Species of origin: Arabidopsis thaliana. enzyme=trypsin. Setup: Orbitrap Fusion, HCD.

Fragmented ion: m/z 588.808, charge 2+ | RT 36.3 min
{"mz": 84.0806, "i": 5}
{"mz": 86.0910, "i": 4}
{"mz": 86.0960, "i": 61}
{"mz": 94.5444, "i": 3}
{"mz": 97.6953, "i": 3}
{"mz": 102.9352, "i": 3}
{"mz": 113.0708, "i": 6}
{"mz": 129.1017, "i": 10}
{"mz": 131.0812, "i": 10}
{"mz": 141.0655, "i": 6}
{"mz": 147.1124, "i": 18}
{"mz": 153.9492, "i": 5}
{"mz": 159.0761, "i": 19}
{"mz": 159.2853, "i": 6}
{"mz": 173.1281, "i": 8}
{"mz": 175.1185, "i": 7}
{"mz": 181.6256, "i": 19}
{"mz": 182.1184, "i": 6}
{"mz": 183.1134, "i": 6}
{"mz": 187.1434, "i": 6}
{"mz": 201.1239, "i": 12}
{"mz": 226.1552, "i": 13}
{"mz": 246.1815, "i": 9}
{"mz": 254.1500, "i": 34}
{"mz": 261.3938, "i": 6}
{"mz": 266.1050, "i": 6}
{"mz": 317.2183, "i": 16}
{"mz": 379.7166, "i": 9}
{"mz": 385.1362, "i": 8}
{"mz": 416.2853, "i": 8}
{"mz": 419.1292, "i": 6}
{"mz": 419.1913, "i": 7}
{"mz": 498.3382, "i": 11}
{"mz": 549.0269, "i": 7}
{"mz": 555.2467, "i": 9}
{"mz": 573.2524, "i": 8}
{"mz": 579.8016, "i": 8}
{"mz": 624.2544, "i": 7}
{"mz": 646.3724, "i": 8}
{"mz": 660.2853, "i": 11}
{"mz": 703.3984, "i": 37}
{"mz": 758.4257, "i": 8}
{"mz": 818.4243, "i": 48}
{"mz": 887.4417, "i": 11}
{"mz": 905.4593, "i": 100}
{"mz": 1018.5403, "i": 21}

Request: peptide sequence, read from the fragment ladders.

The precursor is at m/z 588.808, its charge is 2+, and its neutral mass is 1175.601 Da.

y ladder from the C-terminus, baseline water + proton = 19.018:
y1 147.1124: +128.0946 = K
y2 246.1815: +99.0691 = V
y3 317.2183: +71.0368 = A
y4 416.2853: +99.0670 = V
y6 646.3724: +230.0871 = tentatively E + T, order unknown
y7 703.3984: +57.0260 = G
y8 818.4243: +115.0259 = D
y9 905.4593: +87.0350 = S
y10 1018.5403: +113.0810 = L/I
Intact peptide (MH+) less the final y ion: 158.07 = tentatively A + S, or G + T, order unknown

Sequence with mass gaps: {158.07}LSDG{230.0871}VAVK. I and L are not distinguished.

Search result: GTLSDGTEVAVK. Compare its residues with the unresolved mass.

Gap 158.07 -> GT (158.069)
Gap 230.0871 -> TE (230.090)
Calculated mass 1175.603 Da; observed 1175.601 Da.

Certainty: 0.99
Identified fragments:
- imm(K-NH3), 84.0806
- imm(L/I), 86.0960
- y(1)-H2O, 129.1017
- a(2), 131.0812
- b(2)-H2O, 141.0655
- y(1), 147.1124
- b(2), 159.0761
- LS-CO internal, 173.1281
- LS-H2O internal, 183.1134
- LS internal, 201.1239
- y(2), 246.1815
- b(3)-H2O, 254.1500
- y(3), 317.2183
- y(4), 416.2853
- precursor-H2O++, 579.8016
- y(6), 646.3724
- y(7), 703.3984
- y(8), 818.4243
- y(9)-H2O, 887.4417
- y(9), 905.4593
- y(10), 1018.5403